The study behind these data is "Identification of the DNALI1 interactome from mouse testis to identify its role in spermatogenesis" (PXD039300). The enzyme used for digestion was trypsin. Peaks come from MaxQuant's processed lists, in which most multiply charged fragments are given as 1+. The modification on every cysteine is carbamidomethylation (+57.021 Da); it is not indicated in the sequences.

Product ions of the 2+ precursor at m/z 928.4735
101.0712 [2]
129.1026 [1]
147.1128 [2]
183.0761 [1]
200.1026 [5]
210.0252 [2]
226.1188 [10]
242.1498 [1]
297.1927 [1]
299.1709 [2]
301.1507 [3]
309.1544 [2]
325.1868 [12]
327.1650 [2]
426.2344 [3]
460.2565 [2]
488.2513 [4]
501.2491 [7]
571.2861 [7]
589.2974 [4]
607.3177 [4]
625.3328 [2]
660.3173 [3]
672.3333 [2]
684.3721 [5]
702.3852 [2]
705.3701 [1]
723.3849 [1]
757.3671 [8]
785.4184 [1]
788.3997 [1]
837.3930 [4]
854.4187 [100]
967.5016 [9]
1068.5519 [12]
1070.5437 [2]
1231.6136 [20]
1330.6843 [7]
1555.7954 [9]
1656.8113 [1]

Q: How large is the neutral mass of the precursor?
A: The calculation (m/z − 1.00728) × 2 returns 1854.932 Da.

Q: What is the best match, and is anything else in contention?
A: AQTPQVYTIPPPREQM
How sure: very strong, 99%

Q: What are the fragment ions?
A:
y5: 660.32
y6: 757.37
y7: 854.42
y8: 967.50
y9: 1068.55
y10: 1231.61
y11: 1330.68
y13: 1555.80
b2: 200.10
b3: 301.15
b6: 625.33
b7: 788.40
y7-NH3: 837.39
b2-NH3: 183.08
b6-H2O: 607.32
int(PQ): 226.12
int(QTP-H2O): 309.15
int(PQV): 325.19
int(QTP): 327.17
int(TPQV): 426.23
int(PQVY): 488.25
int(PQVYT): 589.30
int(PQVYTI): 702.39
int(PPPREQ): 705.37
imm. Q: 101.07

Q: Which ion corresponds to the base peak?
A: You are looking at y7 at m/z 854.4187, which corresponds to the last 7 residues (PPPREQM), charge 1+.